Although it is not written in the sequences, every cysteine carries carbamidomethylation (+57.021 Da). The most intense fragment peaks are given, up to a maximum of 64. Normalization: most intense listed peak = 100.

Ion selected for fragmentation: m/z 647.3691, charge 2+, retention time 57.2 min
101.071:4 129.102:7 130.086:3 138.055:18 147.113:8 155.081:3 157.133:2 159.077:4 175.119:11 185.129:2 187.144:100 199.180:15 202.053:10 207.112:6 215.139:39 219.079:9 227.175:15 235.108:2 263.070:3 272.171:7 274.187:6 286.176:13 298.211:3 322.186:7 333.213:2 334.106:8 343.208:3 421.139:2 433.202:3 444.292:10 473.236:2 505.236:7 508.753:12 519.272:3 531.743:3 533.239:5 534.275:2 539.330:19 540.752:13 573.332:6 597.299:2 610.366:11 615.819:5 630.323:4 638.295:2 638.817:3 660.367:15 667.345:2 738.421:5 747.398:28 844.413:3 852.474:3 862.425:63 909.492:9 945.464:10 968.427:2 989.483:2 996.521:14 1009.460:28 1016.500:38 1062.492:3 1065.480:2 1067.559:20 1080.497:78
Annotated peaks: 1067.559 y11, 539.330 y5, 199.180 a2, 227.175 b2, 996.521 y10, 610.366 y6, 175.119 y1, 909.492 y9, 272.171 y2, 738.421 y7, 101.071 imm Q, 343.208 y3, 298.211 b3, 667.345 b7-NH3
Best hit: LLASGNQAPVAPR (prob. 99%)
Modifications: none | Share of listed intensity explained: 18% | Measured neutral mass: 1292.724 Da | Order taken from the database: G5-N6, P9-V10

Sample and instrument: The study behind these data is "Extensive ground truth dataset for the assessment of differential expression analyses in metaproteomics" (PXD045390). Peptides were generated by digestion with trypsin. Peptides were fragmented with HCD and the spectra were recorded on Orbitrap Exploris 480.